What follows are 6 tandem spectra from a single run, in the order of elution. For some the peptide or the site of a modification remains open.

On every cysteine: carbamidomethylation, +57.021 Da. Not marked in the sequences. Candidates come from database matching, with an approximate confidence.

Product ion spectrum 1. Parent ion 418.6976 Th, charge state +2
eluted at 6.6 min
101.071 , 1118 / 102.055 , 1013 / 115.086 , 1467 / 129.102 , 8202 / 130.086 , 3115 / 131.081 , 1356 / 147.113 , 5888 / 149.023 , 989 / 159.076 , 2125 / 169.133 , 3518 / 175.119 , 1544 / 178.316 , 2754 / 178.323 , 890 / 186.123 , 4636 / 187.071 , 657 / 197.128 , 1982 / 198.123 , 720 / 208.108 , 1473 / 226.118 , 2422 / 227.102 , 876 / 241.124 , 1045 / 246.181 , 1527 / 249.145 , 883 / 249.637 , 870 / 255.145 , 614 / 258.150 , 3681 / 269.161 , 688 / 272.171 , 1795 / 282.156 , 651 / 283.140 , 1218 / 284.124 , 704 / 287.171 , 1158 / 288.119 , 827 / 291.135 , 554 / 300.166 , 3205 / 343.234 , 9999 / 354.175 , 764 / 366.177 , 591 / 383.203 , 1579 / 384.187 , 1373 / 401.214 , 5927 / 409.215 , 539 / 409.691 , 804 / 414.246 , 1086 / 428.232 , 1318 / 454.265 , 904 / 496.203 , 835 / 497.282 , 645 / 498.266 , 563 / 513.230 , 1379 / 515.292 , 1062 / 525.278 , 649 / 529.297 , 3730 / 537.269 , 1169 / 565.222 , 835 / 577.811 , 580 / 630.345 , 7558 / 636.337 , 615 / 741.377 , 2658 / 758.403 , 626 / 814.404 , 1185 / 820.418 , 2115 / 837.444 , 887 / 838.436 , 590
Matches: unknown
Several fragments fit a peptide of similar m/z: TGKNPQTGEPVK/3 at m/z 419.23, with y1 147.113, b2 159.076, y2 246.181, b3 287.171, y3 343.234, b4 401.214, b5 498.266, y5 529.297, y6 630.345, y7 758.403

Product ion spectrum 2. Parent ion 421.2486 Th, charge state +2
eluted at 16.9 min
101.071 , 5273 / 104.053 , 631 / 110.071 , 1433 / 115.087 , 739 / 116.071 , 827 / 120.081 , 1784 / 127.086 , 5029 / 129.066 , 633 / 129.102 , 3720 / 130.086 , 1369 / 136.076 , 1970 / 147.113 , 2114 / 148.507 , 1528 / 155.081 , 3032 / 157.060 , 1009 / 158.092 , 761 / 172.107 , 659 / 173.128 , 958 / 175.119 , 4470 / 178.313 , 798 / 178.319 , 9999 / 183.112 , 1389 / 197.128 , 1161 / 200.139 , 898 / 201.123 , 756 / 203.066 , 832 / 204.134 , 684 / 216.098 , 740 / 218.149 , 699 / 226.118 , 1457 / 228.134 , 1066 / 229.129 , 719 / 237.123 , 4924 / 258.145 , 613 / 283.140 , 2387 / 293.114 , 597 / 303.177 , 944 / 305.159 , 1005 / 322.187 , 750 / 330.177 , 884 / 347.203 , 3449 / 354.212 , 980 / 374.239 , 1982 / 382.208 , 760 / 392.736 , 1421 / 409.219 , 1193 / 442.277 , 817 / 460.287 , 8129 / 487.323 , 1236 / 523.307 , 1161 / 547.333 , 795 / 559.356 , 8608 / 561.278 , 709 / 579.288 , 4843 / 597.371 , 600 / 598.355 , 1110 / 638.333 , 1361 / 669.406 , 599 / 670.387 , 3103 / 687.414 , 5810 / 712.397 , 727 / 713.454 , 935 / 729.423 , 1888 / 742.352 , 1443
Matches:
1. GPQVLTAR, 95%
Annotated peaks: y1 175.119, y3 347.203, y4 460.287, y5 559.356, y6 687.414, y7 2+ 392.736, b2 155.081, b3 283.140, b4 382.208, y1-NH3 158.092, y2-NH3 229.129, y3-NH3 330.177, y4-H2O 442.277, y6-H2O 669.406, y6-NH3 670.387, a2 127.086, a4 354.212, int QV-CO 200.139, int PQ 226.118, int QV 228.134, imm(Q) 101.071

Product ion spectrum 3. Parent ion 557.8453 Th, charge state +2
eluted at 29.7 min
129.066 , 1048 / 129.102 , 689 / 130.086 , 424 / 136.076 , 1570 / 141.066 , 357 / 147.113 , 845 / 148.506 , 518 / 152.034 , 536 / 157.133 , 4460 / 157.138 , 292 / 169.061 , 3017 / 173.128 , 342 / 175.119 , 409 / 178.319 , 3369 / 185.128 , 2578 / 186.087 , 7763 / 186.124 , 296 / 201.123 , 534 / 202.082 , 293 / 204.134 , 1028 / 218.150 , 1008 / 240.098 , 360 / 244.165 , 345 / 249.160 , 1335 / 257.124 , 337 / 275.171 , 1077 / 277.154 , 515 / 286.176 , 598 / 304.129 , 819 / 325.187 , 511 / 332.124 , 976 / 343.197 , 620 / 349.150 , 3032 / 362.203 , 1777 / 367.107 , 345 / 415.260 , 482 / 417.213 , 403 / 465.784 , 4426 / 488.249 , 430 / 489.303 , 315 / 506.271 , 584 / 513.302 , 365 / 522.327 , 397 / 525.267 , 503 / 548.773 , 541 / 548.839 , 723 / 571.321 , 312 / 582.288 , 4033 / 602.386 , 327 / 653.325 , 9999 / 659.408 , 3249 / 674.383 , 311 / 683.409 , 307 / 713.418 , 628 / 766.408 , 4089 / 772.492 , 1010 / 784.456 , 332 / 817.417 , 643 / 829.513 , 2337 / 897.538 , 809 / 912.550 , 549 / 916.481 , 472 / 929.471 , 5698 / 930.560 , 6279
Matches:
1. LAKAETIGLAK, 65%
Annotated peaks: y1 147.113, y2 218.150, y6 602.386, y9 930.560, y9 2+ 465.784, b2 185.128, b5 513.302, b8 784.456, b9 897.538, y1-H2O 129.102, y1-NH3 130.086, y2-NH3 201.123, y7-H2O 713.418, y9-H2O 912.550, a2 157.133, parent-H2O 2+ 548.839
Probable co-eluting peptide: GQYIAGYSAGK/2 at m/z 557.78, with b2 186.087, y2 204.134, y3 275.171, b3 349.150, y4 362.203, y5 525.267, y6 582.288, y7 653.325, y8 766.408, y9 929.471

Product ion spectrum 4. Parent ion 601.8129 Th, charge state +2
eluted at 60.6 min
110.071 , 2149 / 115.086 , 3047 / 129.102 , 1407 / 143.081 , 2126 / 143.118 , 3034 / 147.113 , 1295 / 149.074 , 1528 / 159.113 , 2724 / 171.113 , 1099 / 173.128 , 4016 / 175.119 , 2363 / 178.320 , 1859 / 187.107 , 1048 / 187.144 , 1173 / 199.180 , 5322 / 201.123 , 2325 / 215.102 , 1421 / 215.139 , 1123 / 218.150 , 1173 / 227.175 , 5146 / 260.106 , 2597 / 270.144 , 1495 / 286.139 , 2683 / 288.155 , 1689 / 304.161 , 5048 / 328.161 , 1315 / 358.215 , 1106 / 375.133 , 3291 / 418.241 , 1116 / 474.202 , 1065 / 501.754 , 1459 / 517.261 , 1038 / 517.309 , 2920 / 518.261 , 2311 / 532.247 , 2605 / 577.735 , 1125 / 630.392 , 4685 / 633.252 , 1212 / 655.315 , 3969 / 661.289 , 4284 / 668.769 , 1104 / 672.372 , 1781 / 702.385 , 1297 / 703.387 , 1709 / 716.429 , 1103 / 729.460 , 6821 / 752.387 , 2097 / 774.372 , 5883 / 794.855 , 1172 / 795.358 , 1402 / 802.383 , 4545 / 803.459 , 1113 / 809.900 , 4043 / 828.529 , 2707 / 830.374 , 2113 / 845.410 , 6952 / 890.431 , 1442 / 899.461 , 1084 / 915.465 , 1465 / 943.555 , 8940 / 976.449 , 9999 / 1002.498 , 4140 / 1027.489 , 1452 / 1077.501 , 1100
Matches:
1. LLMALENGEGR, 90%
Annotated peaks: y1 175.119, y5 532.247, y6 661.289, y7 774.372, y8 845.410, y9 976.449, b2 227.175, b3 358.215, a2 199.180
Probable co-eluting peptide: SLSLFHVDER/2 at m/z 601.81, with b2 201.123, b3 288.155, y2 304.161, y5 655.315, y6 802.383, b8 899.461, y7 915.465, y8 1002.498

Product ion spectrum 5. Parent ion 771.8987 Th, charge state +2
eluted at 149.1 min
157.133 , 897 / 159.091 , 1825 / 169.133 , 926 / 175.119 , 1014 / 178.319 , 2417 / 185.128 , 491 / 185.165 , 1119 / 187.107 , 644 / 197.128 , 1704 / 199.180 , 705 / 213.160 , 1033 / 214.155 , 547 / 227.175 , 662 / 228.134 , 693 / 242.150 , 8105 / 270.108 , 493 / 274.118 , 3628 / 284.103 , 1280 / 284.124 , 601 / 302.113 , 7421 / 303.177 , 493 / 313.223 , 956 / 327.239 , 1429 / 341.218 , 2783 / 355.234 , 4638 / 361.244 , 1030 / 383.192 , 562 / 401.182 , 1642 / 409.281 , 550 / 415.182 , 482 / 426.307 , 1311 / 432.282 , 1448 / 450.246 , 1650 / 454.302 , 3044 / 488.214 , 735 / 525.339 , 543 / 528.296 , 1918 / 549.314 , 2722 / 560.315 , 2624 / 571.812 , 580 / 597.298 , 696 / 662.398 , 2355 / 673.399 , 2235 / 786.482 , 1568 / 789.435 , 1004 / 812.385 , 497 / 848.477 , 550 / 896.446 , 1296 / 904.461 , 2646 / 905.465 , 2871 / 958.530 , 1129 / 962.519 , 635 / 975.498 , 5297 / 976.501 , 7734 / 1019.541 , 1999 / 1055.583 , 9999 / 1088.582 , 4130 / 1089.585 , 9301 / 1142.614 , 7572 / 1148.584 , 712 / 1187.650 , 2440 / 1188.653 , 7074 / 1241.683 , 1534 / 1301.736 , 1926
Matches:
1. DWVSPGDIVGSALAR, 95%
Annotated peaks: y1 175.119, y7 673.399, y8 786.482, y10 958.530, y11 1055.583, y11 2+ 528.296, y12 1142.614, y12 2+ 571.812, y13 1241.683, b2 302.113, b3 401.182, b4 488.214, b2-H2O 284.103, a2 274.118, int PGD 270.108, int PGDI 383.192, imm(W) 159.091
Probable co-eluting peptide: GAIIVLADDIEATLK/2 at m/z 771.44, with b3 242.150, b4 355.234, y3 361.244, y4 432.282, b5 454.302, y7 789.435, y8 904.461, y9 975.498, y10 1088.582, y11 1187.650

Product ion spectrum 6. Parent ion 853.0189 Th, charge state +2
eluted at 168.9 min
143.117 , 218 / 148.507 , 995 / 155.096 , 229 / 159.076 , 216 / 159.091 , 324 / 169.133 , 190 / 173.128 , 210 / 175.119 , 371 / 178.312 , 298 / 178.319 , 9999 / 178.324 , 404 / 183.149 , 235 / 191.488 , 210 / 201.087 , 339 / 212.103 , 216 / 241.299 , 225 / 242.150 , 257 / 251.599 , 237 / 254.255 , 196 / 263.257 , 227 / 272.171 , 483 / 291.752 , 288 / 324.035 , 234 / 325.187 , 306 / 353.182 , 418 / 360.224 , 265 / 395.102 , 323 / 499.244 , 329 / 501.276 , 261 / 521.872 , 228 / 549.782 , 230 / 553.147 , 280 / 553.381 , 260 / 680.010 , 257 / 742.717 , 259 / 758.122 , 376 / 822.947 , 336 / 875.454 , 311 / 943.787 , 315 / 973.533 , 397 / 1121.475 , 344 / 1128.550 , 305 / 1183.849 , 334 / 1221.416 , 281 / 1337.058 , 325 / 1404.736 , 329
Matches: no confident match

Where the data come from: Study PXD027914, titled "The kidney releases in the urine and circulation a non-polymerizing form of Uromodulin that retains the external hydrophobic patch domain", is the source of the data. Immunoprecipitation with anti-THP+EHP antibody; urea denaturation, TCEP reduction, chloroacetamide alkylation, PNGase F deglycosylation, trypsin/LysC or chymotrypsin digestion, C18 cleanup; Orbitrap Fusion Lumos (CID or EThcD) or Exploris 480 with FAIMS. Experimental condition: organism: Homo sapiens; method: Orbitrap Fusion Lumos, trypsin digest, EThcD. Protease used: trypsin. Fragmentation was done with HCD.